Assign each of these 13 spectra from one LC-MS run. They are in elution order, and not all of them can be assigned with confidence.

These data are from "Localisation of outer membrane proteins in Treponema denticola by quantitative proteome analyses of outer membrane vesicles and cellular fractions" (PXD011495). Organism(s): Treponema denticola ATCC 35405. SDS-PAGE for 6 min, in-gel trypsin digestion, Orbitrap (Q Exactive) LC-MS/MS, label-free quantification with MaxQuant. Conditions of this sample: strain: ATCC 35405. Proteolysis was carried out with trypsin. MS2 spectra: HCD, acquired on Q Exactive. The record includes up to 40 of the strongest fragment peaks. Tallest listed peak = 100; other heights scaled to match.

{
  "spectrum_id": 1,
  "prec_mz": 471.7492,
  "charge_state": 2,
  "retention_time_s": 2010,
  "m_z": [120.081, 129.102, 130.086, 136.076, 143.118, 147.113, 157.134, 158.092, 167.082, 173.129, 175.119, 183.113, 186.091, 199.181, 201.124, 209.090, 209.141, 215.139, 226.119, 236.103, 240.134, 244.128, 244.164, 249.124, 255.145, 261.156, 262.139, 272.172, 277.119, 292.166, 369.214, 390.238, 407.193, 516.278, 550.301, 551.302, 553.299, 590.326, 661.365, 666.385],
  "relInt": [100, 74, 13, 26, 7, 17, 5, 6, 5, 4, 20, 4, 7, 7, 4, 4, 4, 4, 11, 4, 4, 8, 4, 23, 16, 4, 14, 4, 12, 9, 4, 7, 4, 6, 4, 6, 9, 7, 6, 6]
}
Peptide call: FEIYKDK
Confidence: fairly high
Modified residues: none
Chemical formula: C45H67N9O13
Intensity explained: 67%
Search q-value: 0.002
Protein match: UPF0339 protein TDE_0826 (TDE_0826, Q73PH3)
Peak identities: 120.081 = immonium F; 129.102 = y1-H2O; 130.086 = y1-NH3; 136.076 = immonium Y; 147.113 = y1; 244.128 = y2-H2O; 249.124 = a2; 262.139 = y2; 277.119 = b2; 292.166 = internal YK; 390.238 = y3; 407.193 = internal YKD; 553.299 = y4; 666.385 = y5

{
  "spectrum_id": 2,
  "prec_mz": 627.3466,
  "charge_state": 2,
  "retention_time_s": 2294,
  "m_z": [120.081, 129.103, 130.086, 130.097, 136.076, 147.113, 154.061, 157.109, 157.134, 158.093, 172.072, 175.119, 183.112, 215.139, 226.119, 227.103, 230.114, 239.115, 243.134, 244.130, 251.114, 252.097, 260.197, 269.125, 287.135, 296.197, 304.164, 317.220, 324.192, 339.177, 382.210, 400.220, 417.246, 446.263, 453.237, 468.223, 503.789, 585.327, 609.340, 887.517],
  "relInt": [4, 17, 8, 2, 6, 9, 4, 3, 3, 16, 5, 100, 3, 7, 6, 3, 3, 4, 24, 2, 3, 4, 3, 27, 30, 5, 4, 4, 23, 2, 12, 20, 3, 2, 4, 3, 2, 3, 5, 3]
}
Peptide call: none found

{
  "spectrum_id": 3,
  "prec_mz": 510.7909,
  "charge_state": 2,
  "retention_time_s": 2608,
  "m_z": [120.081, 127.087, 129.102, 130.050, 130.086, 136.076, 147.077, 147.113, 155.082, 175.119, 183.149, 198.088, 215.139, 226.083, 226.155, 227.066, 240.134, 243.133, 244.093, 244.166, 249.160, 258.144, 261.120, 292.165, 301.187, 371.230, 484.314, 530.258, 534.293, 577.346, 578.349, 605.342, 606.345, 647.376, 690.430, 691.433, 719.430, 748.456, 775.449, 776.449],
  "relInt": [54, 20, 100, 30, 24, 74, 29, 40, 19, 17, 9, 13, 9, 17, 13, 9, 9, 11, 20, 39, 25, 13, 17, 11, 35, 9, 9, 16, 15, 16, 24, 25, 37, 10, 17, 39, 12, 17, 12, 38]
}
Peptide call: IYKELINQ
Confidence: medium
Peak identities: 130.050 = y1-NH3; 136.076 = immonium Y; 147.077 = y1; 244.093 = y2-NH3; 249.160 = a2; 261.120 = y2; 371.230 = internal KEL; 484.314 = internal KELI; 534.293 = b4; 647.376 = b5

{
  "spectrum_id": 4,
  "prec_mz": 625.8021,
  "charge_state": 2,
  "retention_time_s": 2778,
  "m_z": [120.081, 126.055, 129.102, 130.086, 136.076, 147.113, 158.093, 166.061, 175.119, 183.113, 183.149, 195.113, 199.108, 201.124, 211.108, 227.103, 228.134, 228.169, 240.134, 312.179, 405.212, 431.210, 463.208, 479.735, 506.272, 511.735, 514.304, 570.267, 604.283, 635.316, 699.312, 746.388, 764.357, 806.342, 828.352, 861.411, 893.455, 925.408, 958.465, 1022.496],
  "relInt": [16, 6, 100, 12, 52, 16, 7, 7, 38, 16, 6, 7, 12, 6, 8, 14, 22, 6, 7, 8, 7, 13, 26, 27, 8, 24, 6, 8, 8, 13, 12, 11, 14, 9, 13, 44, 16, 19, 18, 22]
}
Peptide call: unidentified

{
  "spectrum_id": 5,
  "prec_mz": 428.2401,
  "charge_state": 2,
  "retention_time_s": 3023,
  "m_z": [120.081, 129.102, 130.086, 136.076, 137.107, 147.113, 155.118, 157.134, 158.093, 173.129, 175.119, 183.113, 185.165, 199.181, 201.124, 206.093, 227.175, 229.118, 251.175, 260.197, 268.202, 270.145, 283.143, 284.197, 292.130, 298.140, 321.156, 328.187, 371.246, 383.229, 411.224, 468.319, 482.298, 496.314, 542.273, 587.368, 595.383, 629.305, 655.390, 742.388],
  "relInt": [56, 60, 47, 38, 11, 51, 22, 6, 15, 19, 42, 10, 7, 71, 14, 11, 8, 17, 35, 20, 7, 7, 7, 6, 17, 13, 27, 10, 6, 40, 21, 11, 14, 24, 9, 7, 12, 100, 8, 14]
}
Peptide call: LISGFYR
Confidence: medium
Peak identities: 120.081 = immonium F; 136.076 = immonium Y; 158.093 = y1-NH3; 173.129 = internal IS-CO; 175.119 = y1; 183.113 = internal IS-H2O; 199.181 = a2; 201.124 = internal IS; 227.175 = b2; 292.130 = internal SGF; 321.156 = y2-NH3; 542.273 = y4; 629.305 = y5; 742.388 = y6

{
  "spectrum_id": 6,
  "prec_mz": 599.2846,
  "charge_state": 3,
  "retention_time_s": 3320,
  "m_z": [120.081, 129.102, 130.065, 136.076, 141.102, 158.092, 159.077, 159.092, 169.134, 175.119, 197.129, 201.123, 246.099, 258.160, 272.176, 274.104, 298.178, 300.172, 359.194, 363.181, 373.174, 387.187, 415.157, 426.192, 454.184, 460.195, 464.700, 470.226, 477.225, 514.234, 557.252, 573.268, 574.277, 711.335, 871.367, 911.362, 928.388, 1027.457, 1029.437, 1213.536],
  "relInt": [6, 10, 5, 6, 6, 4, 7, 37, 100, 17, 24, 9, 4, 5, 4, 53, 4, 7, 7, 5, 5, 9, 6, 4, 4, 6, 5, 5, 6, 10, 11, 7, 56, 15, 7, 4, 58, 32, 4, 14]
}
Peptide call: not identified

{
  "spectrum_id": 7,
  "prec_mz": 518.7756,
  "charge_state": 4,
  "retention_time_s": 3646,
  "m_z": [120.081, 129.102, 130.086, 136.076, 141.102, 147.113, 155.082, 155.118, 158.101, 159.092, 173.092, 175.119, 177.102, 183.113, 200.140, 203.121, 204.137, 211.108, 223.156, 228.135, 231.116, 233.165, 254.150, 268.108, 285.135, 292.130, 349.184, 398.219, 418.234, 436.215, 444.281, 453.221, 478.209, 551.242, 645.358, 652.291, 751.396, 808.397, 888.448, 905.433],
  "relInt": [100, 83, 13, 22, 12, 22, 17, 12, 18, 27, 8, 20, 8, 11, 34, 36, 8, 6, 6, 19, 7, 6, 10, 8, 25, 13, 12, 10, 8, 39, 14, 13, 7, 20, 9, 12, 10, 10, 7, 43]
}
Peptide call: unassigned

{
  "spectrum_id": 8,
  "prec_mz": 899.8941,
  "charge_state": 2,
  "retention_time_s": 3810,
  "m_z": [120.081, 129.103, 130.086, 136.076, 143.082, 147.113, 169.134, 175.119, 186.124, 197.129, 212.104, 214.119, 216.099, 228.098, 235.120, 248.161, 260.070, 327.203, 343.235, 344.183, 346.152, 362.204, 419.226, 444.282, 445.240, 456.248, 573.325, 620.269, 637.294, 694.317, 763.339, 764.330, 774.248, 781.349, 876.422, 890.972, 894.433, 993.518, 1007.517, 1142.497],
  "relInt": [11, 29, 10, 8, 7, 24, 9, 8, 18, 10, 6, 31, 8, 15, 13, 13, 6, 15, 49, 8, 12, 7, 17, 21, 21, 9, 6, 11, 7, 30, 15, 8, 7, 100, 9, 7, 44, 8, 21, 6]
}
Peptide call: not identified

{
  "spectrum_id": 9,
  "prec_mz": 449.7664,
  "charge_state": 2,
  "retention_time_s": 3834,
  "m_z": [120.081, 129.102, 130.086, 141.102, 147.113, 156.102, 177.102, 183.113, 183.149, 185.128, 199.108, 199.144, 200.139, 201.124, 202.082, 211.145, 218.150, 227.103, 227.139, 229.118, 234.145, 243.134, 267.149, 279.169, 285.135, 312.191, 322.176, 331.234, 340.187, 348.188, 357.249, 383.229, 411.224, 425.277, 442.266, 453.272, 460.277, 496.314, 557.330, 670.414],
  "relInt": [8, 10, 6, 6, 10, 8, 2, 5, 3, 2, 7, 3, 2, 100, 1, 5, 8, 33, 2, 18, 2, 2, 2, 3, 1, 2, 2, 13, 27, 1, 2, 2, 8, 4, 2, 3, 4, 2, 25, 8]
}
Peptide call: DILPEIAK
Confidence: fairly high
Modified residues: none
Chemical formula: C41H71N9O13
Intensity explained: 85%
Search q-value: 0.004
Protein match: Phospholipid/glycerol acyltransferase domain-containing protein (TDE_2222, Q73KJ6)
Peak identities: 129.102 = y1-H2O; 130.086 = y1-NH3; 147.113 = y1; 183.149 = internal LP-CO; 185.128 = internal IA; 199.108 = internal PE-CO; 200.139 = y2-H2O; 201.124 = a2; 211.145 = internal LP; 218.150 = y2; 227.103 = internal PE; 229.118 = b2; 243.134 = internal EI; 279.169 = y5++; 322.176 = internal LPE-H2O; 331.234 = y3; 340.187 = internal LPE; 411.224 = internal PEIA; 442.266 = y4-H2O; 453.272 = internal ILPE; 460.277 = y4; 557.330 = y5; 670.414 = y6

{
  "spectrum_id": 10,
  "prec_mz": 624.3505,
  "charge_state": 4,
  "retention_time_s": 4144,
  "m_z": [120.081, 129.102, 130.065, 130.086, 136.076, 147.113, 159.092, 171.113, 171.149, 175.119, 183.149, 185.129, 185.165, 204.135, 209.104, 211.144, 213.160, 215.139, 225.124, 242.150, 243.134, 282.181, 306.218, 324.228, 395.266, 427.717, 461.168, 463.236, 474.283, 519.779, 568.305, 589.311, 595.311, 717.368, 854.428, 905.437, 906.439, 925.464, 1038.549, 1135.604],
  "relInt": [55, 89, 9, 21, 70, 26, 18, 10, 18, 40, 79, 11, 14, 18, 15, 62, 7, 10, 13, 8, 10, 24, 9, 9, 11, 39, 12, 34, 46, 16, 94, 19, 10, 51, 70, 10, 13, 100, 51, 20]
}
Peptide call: unidentified

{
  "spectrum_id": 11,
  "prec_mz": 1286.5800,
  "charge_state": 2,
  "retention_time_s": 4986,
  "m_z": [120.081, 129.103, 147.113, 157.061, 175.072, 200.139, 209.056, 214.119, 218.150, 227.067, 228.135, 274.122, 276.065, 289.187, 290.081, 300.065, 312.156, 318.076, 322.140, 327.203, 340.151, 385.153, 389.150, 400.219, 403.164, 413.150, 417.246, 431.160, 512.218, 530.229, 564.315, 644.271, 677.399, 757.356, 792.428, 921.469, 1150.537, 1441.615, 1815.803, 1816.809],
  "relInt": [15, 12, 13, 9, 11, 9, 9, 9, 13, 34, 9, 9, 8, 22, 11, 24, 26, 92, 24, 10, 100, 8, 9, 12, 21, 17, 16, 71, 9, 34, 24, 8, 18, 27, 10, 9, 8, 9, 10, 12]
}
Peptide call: no peptide assigned

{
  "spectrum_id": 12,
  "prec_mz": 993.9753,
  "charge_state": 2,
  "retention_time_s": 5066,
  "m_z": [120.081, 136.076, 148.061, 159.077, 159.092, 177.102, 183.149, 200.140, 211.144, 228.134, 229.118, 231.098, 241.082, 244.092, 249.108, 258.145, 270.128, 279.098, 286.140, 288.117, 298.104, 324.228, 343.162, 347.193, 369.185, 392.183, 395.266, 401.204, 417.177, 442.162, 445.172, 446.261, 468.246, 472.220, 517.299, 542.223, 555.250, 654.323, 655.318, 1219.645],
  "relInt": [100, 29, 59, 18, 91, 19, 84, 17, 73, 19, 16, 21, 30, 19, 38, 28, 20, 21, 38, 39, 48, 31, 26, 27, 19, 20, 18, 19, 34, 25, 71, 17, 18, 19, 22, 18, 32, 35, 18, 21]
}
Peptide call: DGIWTVYDYIVENLGTE
Confidence: medium
Peak identities: 136.076 = immonium Y; 148.061 = y1; 159.092 = immonium W; 231.098 = y2-H2O; 249.108 = y2; 258.145 = a3; 286.140 = b3; 288.117 = y3-H2O; 343.162 = internal VEN; 392.183 = internal DYI; 401.204 = y4-H2O; 442.162 = internal YDY; 472.220 = b4; 555.250 = b5-H2O; 654.323 = b6-H2O

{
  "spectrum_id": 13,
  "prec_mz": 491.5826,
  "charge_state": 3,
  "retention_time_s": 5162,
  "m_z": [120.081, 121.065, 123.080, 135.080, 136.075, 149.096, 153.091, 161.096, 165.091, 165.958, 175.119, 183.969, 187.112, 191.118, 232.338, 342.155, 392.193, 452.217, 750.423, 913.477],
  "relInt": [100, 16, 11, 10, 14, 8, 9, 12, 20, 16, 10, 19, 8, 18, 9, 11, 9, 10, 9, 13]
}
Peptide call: no reliable match